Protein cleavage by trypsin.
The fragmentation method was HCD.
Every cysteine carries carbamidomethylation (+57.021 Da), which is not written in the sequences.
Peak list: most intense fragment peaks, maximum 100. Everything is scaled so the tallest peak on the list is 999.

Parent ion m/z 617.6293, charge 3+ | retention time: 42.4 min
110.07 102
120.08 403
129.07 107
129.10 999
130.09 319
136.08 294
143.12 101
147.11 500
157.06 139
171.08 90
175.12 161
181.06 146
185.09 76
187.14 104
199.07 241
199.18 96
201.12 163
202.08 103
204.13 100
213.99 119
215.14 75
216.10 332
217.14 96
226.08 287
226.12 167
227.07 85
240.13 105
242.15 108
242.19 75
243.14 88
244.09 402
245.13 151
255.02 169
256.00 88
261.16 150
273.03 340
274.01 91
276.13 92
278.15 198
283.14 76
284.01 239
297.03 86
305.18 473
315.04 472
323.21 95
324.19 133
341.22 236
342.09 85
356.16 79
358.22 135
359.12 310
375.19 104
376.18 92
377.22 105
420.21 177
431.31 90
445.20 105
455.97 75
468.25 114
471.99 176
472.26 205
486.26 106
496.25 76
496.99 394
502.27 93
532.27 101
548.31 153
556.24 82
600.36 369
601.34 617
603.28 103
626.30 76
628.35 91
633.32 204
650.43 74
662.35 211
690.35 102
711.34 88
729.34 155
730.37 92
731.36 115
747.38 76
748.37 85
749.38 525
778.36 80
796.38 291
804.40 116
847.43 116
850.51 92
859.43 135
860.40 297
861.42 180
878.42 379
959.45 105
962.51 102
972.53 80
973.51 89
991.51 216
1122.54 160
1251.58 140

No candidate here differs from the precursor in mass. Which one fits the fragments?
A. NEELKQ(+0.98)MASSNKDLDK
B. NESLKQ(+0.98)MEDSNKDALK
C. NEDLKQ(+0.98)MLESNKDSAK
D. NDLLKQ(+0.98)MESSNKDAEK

Chosen: C (NEDLKQ(+0.98)MLESNKDSAK).

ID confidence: 0.99
Peak assignments:
129.10  y(1)-H2O
130.09  y(1)-NH3
147.11  y(1)
201.12  y(2)-NH3
216.10  a(2)
226.08  b(2)-H2O
227.07  b(2)-NH3
244.09  b(2)
305.18  y(3)
342.09  b(3)-NH3
359.12  b(3)
375.19  y(7)(2+)
420.21  y(4)
445.20  internal SNKD
486.26  internal EDLK
502.27  internal LKQ(+0.98)M
548.31  y(5)
626.30  y(11)(2+)
662.35  y(6)
690.35  y(12)(2+)
711.34  b(6)-H2O
729.34  b(6)
731.36  y(7)-H2O
749.38  y(7)
804.40  y(14)(2+)
860.40  y(8)-H2O
878.42  y(8)
991.51  y(9)
1122.54  y(10)
1251.58  y(11)